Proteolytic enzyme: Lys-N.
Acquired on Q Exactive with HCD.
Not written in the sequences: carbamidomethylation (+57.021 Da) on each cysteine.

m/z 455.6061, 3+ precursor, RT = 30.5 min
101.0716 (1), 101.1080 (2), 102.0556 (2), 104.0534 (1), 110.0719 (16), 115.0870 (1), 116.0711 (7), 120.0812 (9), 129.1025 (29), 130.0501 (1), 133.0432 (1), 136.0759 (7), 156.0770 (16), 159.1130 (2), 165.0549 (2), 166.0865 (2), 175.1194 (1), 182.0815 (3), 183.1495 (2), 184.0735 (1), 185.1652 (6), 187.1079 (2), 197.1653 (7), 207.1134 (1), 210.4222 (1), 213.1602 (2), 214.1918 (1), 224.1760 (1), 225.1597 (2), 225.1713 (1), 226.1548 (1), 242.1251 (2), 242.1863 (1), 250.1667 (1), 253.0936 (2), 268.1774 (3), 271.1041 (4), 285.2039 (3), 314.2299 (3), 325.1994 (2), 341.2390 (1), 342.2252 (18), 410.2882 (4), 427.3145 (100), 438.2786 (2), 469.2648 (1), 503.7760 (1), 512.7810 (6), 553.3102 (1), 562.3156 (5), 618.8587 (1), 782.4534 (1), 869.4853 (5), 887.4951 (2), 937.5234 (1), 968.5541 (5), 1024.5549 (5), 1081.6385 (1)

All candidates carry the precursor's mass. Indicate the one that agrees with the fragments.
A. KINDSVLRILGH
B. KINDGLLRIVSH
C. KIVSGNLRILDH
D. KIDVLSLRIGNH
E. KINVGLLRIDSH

Chosen: C (KIVSGNLRILDH).

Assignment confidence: 0.99
Peak assignments:
* 110.0719 = immonium H
* 156.0770 = y_1
* 512.7810 = y_9^2+
* 562.3156 = y_10^2+
* 1024.5549 = y_9
* 271.1041 = y_2
* 253.0936 = y_2-H2O
* 225.1597 = b_2-NH3
* 101.1080 = a_1
* 937.5234 = y_8
* 469.2648 = y_8^2+
* 553.3102 = y_10-H2O^2+
* 224.1760 = b_2-H2O
* 503.7760 = y_9-H2O^2+
* 242.1863 = b_2
* 618.8587 = y_11^2+
* 214.1918 = a_2